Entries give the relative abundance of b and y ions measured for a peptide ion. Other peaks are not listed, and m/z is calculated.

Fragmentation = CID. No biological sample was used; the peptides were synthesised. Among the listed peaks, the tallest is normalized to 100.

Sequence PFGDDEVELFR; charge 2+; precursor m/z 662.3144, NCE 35
* 245.128 = 11 b2
* 302.150 = 4 b3
* 322.187 = 7 y2
* 417.177 = 19 b4
* 435.271 = 19 y3
* 511.743 = 1 y8++
* 532.204 = 25 b5
* 540.254 = 2 y9++
* 564.314 = 24 y4
* 613.788 = 17 y10++
* 760.315 = 6 b7
* 792.425 = 32 y6
* 889.357 = 7 b8
* 907.452 = 28 y7
* 1002.441 = 4 b9
* 1022.479 = 10 y8
* 1079.500 = 100 y9
* 1149.510 = 3 b10
* 1226.569 = 23 y10

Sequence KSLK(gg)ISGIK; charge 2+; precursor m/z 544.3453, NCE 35
* 216.134 = 3 b2
* 260.197 = 6 y2
* 286.182 = 2 b4++
* 317.218 = 8 y3
* 329.218 = 3 b3
* 342.724 = 2 b5++
* 380.240 = 5 y6++
* 386.240 = 3 b6++
* 404.250 = 30 y4
* 414.751 = 5 b7++
* 436.782 = 6 y7++
* 471.293 = 9 b8++
* 480.298 = 22 y8++
* 517.334 = 38 y5
* 571.356 = 10 b4
* 684.440 = 14 b5
* 759.472 = 24 y6
* 771.472 = 7 b6
* 828.494 = 10 b7
* 872.556 = 21 y7
* 941.578 = 52 b8
* 959.588 = 100 y8

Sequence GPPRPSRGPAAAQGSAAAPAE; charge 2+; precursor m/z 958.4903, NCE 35
* 316.150 = 20 y3
* 387.187 = 8 y4
* 408.235 = 23 b4
* 522.789 = 5 b11++
* 592.320 = 10 b6
* 622.336 = 26 b13++
* 650.847 = 11 b14++
* 673.315 = 8 y8
* 694.363 = 8 b15++
* 706.350 = 30 y16++
* 729.882 = 25 b16++
* 748.421 = 25 b7
* 754.876 = 2 y17++
* 765.400 = 51 b17++
* 801.374 = 82 y9
* 805.443 = 11 b8
* 832.927 = 21 y18++
* 849.445 = 18 b19++
* 872.411 = 8 y10
* 881.453 = 100 y19++
* 884.964 = 77 b20++
* 902.495 = 3 b9
* 929.980 = 18 y20++
* 943.448 = 13 y11
* 973.533 = 2 b10
* 1044.570 = 3 b11
* 1111.538 = 5 y13
* 1115.607 = 5 b12
* 1168.559 = 10 y14
* 1243.665 = 3 b13
* 1324.660 = 7 y15
* 1458.756 = 2 b16
* 1508.745 = 49 y17
* 1664.846 = 8 y18

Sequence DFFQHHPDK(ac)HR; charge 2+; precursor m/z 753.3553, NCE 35
* 263.103 = 2 b2
* 312.178 = 3 y2
* 410.171 = 2 b3
* 416.215 = 2 y6++
* 482.283 = 29 y3
* 484.744 = 8 y7++
* 538.230 = 1 b4
* 548.773 = 2 y8++
* 597.310 = 4 y4
* 622.308 = 15 y9++
* 675.289 = 24 b5
* 694.363 = 100 y5
* 695.842 = 67 y10++
* 812.347 = 51 b6
* 831.422 = 49 y6
* 909.400 = 2 b7
* 968.481 = 15 y7
* 1024.427 = 17 b8
* 1096.540 = 2 y8
* 1194.533 = 3 b9
* 1331.592 = 7 b10

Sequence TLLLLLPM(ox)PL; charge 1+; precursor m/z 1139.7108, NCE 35
* 441.307 = 3 b4
* 473.243 = 100 y4
* 554.391 = 13 b5
* 586.327 = 18 y5
* 667.475 = 43 b6
* 699.411 = 7 y6
* 764.528 = 6 b7
* 812.495 = 4 y7
* 911.563 = 79 b8
* 925.579 = 5 y8
* 1008.616 = 41 b9

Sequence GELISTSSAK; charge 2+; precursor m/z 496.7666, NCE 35
* 187.071 = 15 b2
* 218.150 = 2 y2
* 300.155 = 41 b3
* 305.182 = 8 y3
* 347.193 = 1 y7++
* 392.214 = 8 y4
* 403.735 = 28 y8++
* 413.239 = 50 b4
* 468.256 = 2 y9++
* 580.294 = 100 y6
* 601.319 = 5 b6
* 688.351 = 4 b7
* 693.378 = 61 y7
* 806.462 = 40 y8
* 846.420 = 3 b9

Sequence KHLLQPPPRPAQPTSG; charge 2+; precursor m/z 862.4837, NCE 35
* 266.161 = 2 b2
* 361.172 = 2 y4
* 379.245 = 3 b3
* 492.329 = 10 b4
* 552.793 = 1 y11++
* 618.372 = 4 b11++
* 620.388 = 24 b5
* 657.320 = 2 y7
* 682.401 = 3 b12++
* 717.441 = 3 b6
* 730.928 = 1 b13++
* 781.452 = 2 b14++
* 798.436 = 23 y15++
* 813.421 = 2 y8
* 814.493 = 1 b7
* 824.968 = 11 b15++
* 910.474 = 2 y9
* 1007.527 = 7 y10
* 1067.647 = 3 b9
* 1104.580 = 100 y11
* 1232.638 = 9 y12
* 1235.737 = 1 b11
* 1345.722 = 8 y13
* 1363.796 = 2 b12
* 1458.806 = 7 y14